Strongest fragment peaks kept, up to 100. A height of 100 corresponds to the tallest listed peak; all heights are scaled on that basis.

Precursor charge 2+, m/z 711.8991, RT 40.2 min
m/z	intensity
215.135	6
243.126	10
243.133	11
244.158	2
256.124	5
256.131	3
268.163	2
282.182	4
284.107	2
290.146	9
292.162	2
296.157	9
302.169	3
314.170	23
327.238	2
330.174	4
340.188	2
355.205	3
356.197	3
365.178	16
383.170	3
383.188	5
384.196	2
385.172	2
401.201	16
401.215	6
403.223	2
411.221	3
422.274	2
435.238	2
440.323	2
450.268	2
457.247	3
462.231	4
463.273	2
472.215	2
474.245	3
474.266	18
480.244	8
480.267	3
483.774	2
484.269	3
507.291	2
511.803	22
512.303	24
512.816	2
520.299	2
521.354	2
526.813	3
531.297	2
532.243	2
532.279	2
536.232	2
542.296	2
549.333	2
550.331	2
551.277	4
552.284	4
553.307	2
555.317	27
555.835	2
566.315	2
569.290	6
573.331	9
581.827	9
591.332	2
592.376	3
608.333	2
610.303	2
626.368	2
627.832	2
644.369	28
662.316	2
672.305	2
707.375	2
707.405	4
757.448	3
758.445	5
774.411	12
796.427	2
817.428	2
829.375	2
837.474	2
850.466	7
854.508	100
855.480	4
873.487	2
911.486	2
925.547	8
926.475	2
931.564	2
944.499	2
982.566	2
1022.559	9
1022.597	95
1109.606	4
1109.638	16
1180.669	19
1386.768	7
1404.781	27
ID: ELASPAPIAVAIDR
Probability: 0.99
Mods: none
Precursor mass error: -2.9 ppm
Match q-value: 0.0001
Protein match: Amino acid permease (CCNA_01242, A0A0H3C7N3)
Location: 312-325
Precursor neutral mass: 1421.784 Da
Order not fixed by the main ion series: E1-L2, D13-R14
Ions assigned: 854.508 [y8] | 1022.597 [y10] | 644.369 [y6] | 555.317 [y11++] | 512.303 [y10++ isotope] | 314.170 [b3] | 511.803 [y10++] | 1180.669 [y12] | 474.266 [y4] | 401.201 [b4] | 1109.638 [y11] | 243.133 [b2] | 573.331 [y5] | 581.827 [y12-H2O++] | 296.157 [b3-H2O] | 290.146 [y2] | 925.547 [y9] | 480.244 [b5-H2O] | 850.466 [b9] | 569.290 [b6] | 383.188 [b4-H2O] | 282.182 [internal-API] | 551.277 [b6-H2O] | 757.448 [y7] | 457.247 [y4-NH3] | 463.273 [y9++] | 403.223 [y3] | 450.268 [internal-PAPIA] | 626.368 [y6-H2O] | 837.474 [y8-NH3]

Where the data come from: Origin (species): Caulobacter vibrioides NA1000. Experimental condition: strain: NA1000; medium: PYE. The enzyme used for digestion was trypsin. What were the spectra measured on? timsTOF Pro.